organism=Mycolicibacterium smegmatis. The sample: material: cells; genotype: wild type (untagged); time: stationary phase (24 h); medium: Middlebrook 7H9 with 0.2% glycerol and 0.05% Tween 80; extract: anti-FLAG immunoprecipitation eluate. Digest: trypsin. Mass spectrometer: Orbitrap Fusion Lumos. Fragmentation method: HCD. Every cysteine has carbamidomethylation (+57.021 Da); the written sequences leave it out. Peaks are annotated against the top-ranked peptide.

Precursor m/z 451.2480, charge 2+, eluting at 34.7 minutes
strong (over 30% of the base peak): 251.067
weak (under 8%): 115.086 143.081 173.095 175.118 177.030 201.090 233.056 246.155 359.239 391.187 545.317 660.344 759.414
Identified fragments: 175.118 = y_1 | 246.155 = y_2 | 359.239 = y_3 | 545.317 = y_4 | 660.344 = y_5 | 759.414 = y_6 | 143.081 = b_2 | 115.086 = a_2
Ranking:
- AAVDWIAR - 0.99
Chemical formula: C41H64N12O11; Calculated monoisotopic mass: 900.4818 Da; Share of listed intensity explained: 17%; Cleavages seen: 6 of 7; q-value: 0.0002; Protein: Short-chain dehydrogenase/reductase SDR (MSMEI_0857, I7FX58); Protein positions: 53-60; Neutral mass: 900.481 Da; Residues the ladder does not order: none